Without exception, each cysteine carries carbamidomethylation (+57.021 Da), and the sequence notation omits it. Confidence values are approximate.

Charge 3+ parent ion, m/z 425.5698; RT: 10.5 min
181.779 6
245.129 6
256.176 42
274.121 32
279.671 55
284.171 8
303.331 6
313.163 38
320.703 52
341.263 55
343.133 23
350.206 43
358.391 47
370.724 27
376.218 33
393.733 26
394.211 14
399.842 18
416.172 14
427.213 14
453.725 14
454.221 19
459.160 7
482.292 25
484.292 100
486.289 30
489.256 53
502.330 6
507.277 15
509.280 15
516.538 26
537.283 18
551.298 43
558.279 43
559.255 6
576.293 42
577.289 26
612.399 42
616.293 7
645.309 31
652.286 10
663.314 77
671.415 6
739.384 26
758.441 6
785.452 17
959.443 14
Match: LRVDKSSWQR, probability 99%
Modifications: none | Molecular formula: C55H91N19O16 | Mass error: -1.2 ppm | Matched intensity: 39% | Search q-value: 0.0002 | Neutral mass: 1273.688 Da | Order taken from the database: L1-V3, W8-R10
Labelled peaks:
181.779 6 ?
245.129 6 y3^2
256.176 42 ?
274.121 32 ?
279.671 55 ?
284.171 8 ?
303.331 6 ?
313.163 38 ?
320.703 52 ?
341.263 55 a3
343.133 23 ?
350.206 43 b6^2
358.391 47 ?
370.724 27 ?
376.218 33 ?
393.733 26 b7^2
394.211 14 ?
399.842 18 ?
416.172 14 ?
427.213 14 ?
453.725 14 y7^2
454.221 19 ?
459.160 7 ?
482.292 25 ?
484.292 100 b4
486.289 30 ?
489.256 53 y3
502.330 6 ?
507.277 15 ?
509.280 15 ?
516.538 26 ?
537.283 18 ?
551.298 43 ?
558.279 43 y4-H2O
559.255 6 y4-NH3
576.293 42 y4
577.289 26 ?
612.399 42 ?
616.293 7 ?
645.309 31 y5-H2O
652.286 10 ?
663.314 77 y5
671.415 6 ?
739.384 26 ?
758.441 6 ?
785.452 17 ?
959.443 14 ?

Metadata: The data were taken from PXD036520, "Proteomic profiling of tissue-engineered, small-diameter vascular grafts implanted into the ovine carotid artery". Source organism: Ovis aries. Proteomic profiling of biodegradable small-diameter tissue-engineered vascular grafts explanted from the sheep carotid artery after long-term implantation, to find molecular signatures of graft remodelling or failure. Grafts are compared with intact contralateral carotid arteries from the same animals. Proteins were digested with trypsin. Instrument | timsTOF Pro.